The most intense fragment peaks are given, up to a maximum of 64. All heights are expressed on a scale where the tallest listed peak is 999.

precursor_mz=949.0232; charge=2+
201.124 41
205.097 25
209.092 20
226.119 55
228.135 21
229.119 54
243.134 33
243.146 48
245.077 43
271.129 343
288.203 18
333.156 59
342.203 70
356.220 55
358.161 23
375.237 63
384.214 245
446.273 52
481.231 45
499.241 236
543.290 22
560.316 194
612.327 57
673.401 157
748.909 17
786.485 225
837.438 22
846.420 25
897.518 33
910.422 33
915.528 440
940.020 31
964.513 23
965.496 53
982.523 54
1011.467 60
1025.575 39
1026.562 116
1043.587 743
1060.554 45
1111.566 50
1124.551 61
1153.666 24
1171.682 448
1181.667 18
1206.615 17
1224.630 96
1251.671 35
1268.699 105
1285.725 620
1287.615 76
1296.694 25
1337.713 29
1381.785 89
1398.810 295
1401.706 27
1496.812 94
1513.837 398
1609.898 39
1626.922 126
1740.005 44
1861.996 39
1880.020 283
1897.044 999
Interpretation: (+27.99)-EILDLNKQELINASIR 0.90
Calculated mass: 1896.0316 Da; Mass error: +0.1 ppm; Share of listed intensity explained: 86%; Bond coverage: 14 of 15; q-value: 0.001; Organism: Saccharomyces cerevisiae; Precursor neutral mass: 1896.032 Da
Fragment matches: 201.12 -> internal SI, 228.14 -> internal LN, 229.12 -> internal LD, 243.13 -> a2, 243.15 -> internal NK, 271.13 -> b2, 288.20 -> y2, 342.20 -> internal ILD, 356.22 -> a3, 375.24 -> y3, 384.21 -> b3, 446.27 -> y4, 481.23 -> b4-H2O, 499.24 -> b4, 543.29 -> y5-NH3, 560.32 -> y5, 612.33 -> b5, 673.40 -> y6, 748.91 -> y13-NH3++, 786.49 -> y7, 837.44 -> b7-NH3, 897.52 -> y8-H2O, 915.53 -> y8, 940.02 -> prec-H2O++, 964.51 -> b8-H2O, 965.50 -> b8-NH3, 982.52 -> b8, 1025.58 -> y9-H2O, 1026.56 -> y9-NH3, 1043.59 -> y9, 1111.57 -> b9, 1153.67 -> y10-H2O, 1171.68 -> y10, 1268.70 -> y11-NH3, 1285.73 -> y11, 1381.79 -> y12-NH3, 1398.81 -> y12, 1496.81 -> y13-NH3, 1513.84 -> y13, 1609.90 -> y14-NH3, 1626.92 -> y14, 1740.01 -> y15, 1897.04 -> prec

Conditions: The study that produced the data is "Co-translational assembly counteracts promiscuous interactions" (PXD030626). Taxon: Saccharomyces cerevisiae. Experimental condition: material: affinity pull-down eluate. Peptides were generated by digestion with trypsin. Which instrument? Orbitrap Fusion Lumos. Fragment m/z values are singly charged equivalents where a charge could be assigned, and as recorded otherwise.